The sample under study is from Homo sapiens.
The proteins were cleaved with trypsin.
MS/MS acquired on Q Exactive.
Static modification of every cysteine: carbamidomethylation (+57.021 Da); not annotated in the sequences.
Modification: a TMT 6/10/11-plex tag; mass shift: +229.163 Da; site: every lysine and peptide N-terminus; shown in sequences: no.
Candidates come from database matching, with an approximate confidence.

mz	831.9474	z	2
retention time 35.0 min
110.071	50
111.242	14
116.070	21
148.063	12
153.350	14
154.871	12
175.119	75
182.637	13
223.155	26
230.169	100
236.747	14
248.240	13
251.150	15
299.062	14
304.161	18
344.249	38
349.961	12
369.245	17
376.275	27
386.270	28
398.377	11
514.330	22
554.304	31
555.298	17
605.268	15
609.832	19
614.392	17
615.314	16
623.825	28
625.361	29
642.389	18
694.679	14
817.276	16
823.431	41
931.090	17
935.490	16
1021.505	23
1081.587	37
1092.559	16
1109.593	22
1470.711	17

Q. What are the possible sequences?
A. RQQPGPSEHIER
Confidence: very strong, 99%

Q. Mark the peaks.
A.
230.169 → cleaved tag
175.119 → y1
110.071 → imm(H)
823.431 → p-NH3(2+)
1081.587 → a8
554.304 → y4
625.361 → b3-NH3
386.270 → b1
623.825 → b9(2+)
223.155 → int(HI-CO)
1021.505 → y9
514.330 → b2
1109.593 → b8
642.389 → b3
304.161 → y2
614.392 → a3
555.298 → b8(2+)
1092.559 → b8-NH3
615.314 → b9-NH3(2+)
251.150 → int(HI)
605.268 → int(PGPSEH)

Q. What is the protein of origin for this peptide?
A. Vasodilator-stimulated phosphoprotein (VASP, P50552), residues 143 to 154.